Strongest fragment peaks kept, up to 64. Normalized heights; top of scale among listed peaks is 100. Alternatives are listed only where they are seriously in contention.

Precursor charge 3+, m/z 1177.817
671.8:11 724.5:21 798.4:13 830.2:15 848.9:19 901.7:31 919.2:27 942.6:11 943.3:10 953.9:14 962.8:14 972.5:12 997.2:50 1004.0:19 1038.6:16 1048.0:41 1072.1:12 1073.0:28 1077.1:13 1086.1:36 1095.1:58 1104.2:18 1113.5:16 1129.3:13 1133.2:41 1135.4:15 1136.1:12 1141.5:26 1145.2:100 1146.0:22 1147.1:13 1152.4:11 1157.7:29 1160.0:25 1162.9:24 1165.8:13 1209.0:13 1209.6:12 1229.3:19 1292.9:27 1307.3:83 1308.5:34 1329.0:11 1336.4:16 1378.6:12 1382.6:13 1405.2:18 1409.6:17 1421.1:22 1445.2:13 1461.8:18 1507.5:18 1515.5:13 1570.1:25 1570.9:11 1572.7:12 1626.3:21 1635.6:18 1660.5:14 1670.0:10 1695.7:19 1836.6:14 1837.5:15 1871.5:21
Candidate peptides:
1) HLAGYESSSTLMTSELESTSLGDS(+79.97)DEDDTMSR, probability 80%
2) HLAGYESSSTLMTSELESTSLGDSDEDDT(+79.97)MSR, probability 5%
3) none of these, probability 15%
These differ only in where the modification sits.
Observed mass: 3530.429 Da
Matched peaks, assuming the first: 724.5 is y6 or b14-H2O²⁺; 919.2 is b17²⁺; 962.8 is b18²⁺; 1004.0 is b19-H2O²⁺; 1104.2 is b21-H2O²⁺; 1113.5 is b21²⁺; 1135.4 is y9; 1141.5 is b22²⁺; 1145.2 is parent-H3PO4³⁺; 1152.4 is y10-H3PO4; 1307.3 is y11; 1308.5 is y11 M+1; 1378.6 is b13; 1409.6 is y13-H3PO4; 1507.5 is y13; 1570.1 is b29²⁺; 1635.6 is b30²⁺; 1695.7 is y15

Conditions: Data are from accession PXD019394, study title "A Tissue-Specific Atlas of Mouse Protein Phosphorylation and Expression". Biological source: Mus musculus. The sample: run type: fraction series; material: testis; extract: phosphopeptides, SCX-IMAC enrichment; fraction: 9. Enzyme used for proteolysis: trypsin. Instrument and fragmentation method: LTQ Orbitrap, CID. Fragments were measured at unit resolution, so match them within 0.5 m/z.